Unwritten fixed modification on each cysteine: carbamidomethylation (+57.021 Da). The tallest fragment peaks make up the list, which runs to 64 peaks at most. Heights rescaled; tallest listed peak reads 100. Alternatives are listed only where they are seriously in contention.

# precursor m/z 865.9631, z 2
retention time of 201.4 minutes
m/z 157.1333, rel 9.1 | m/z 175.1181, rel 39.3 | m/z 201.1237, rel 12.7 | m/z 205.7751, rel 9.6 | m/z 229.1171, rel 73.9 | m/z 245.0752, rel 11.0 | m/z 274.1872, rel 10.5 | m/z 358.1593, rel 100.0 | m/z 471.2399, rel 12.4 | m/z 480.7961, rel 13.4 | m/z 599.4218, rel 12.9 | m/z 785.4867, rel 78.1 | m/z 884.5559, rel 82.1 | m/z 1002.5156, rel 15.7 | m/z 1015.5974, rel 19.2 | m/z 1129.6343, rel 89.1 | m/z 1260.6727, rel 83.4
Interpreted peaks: 175.1181: y1 +R, 274.1872: y2 +V, 599.4218: y5 +LVL, 785.4867: y7 +GE, 884.5559: y8 +V, 1015.5974: y9 +M, 1129.6343: y10 +N, 1260.6727: y11 +M, 229.1171: b2 +LD, 358.1593: b3 +E, 471.2399: b4 +I, 201.1237: a2, 245.0752: int. DE
Candidate sequences:
- LDEIMNMVGELVLVR: 0.99
Mods: none | Molecular formula: C75H131N19O23S2 | Intensity explained: 93% | Cleavages seen: 10 of 14 | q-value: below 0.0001 | From protein: Chemotaxis protein CheA (PA1458, G3XCT6) | Residues: 377-391 | Organism: Pseudomonas aeruginosa | Residues whose order the peaks leave open: L1-D2, G9-E10, L11-L13

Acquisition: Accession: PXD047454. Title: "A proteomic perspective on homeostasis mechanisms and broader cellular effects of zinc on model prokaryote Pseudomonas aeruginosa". Source organism: Pseudomonas aeruginosa PAO1. The sample: material: cells; medium: M9 minimal medium; time: 16 h (mid-log phase). Digestion: trypsin. MS used: Q Exactive.